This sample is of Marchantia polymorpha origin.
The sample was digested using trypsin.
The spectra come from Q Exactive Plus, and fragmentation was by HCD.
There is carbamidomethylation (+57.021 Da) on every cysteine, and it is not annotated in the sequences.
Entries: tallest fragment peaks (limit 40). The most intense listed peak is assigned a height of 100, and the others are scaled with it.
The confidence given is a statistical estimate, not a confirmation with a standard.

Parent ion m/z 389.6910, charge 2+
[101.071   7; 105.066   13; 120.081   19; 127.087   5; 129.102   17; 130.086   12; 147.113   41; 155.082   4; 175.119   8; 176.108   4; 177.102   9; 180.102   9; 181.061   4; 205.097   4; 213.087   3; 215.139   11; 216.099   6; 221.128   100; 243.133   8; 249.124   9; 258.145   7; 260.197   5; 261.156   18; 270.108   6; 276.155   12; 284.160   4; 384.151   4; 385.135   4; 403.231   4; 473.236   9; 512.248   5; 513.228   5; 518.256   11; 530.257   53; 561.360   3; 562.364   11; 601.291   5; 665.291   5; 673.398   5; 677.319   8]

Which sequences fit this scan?
TFGPDNK, 99%

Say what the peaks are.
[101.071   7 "?"; 105.066   13 "?"; 120.081   19 "imm. F"; 127.087   5 "int GP-CO"; 129.102   17 "y1-H2O"; 130.086   12 "y1-NH3"; 147.113   41 "y1"; 155.082   4 "int GP"; 175.119   8 "?"; 176.108   4 "?"; 177.102   9 "int FG-CO"; 180.102   9 "?"; 181.061   4 "?"; 205.097   4 "int FG"; 213.087   3 "int PD"; 215.139   11 "?"; 216.099   6 "?"; 221.128   100 "a2"; 243.133   8 "?"; 249.124   9 "b2"; 258.145   7 "?"; 260.197   5 "?"; 261.156   18 "y2"; 270.108   6 "int GPD"; 276.155   12 "?"; 284.160   4 "?"; 384.151   4 "int GPDN"; 385.135   4 "?"; 403.231   4 "?"; 473.236   9 "y4"; 512.248   5 "y5-H2O"; 513.228   5 "y5-NH3"; 518.256   11 "?"; 530.257   53 "y5"; 561.360   3 "?"; 562.364   11 "?"; 601.291   5 "?"; 665.291   5 "?"; 673.398   5 "?"; 677.319   8 "y6"]

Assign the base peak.
That's a2 at m/z 221.128, in other words the first 2 residues (TF), charge 1+, minus CO.

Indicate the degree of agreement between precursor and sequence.
With a calculated m/z of 389.6901, the error comes to +2.2 ppm.

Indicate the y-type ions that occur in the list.
y1, y2, y4, y5 and y6.